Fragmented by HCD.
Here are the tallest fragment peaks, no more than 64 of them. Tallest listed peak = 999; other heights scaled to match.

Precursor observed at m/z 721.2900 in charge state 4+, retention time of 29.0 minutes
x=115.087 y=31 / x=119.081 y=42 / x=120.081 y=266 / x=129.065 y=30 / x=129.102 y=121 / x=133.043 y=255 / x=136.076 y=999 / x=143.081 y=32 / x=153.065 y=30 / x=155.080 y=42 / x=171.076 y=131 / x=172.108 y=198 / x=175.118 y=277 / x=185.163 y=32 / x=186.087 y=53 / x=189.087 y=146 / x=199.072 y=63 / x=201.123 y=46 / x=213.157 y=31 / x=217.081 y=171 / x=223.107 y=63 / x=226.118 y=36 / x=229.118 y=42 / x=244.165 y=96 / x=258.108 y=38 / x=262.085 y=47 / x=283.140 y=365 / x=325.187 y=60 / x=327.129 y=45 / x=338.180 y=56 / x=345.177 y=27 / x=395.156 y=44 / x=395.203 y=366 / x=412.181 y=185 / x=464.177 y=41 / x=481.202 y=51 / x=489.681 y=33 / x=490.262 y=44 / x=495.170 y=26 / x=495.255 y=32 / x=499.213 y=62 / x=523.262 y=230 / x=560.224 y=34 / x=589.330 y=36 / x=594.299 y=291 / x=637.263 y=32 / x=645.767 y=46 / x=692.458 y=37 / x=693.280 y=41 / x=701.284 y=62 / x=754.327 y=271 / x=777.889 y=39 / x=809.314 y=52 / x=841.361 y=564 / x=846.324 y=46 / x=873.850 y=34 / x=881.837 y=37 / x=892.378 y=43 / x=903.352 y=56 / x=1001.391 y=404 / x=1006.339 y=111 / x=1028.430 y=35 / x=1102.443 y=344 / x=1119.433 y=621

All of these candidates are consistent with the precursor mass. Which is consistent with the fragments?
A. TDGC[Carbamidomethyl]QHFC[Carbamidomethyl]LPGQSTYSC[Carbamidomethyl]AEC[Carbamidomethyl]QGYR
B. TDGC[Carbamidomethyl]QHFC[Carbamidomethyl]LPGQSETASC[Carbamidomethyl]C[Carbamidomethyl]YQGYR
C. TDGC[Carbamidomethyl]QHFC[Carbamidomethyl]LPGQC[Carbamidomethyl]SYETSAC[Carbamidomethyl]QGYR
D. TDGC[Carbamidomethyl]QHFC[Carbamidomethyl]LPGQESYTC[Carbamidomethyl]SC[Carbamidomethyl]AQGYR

Chosen: D (TDGC[Carbamidomethyl]QHFC[Carbamidomethyl]LPGQESYTC[Carbamidomethyl]SC[Carbamidomethyl]AQGYR).

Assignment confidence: near certain, 99%
Ion assignments: y_1+ (175.118) | y_2+ (338.180) | y_3+ (395.203) | y_4+ (523.262) | y_5+ (594.299) | y_6+ (754.327) | y_7+ (841.361) | y_8+ (1001.391) | y_9+ (1102.443) | b_2+ (217.081) | b_7+ (846.324) | b_8+ (1006.339) | b_9+ (1119.433) | b_9++ (560.224) | b_11++ (637.263) | b_12++ (701.284) | b_14++ (809.314) | y_7-H2O++ (412.181) | y_15-NH3++ (873.850) | b_2-H2O+ (199.072) | b_8-NH3++ (495.170) | b_15-H2O++ (881.837) | a_2+ (189.087) | int PG (155.080) | int GQ (186.087) | int QE (258.108) | int TC[Carbamidomethyl] (262.085) | int PGQ (283.140) | int PGQES (499.213) | Imm-F (120.081) | Imm-C(cam) (133.043) | Imm-Y (136.076)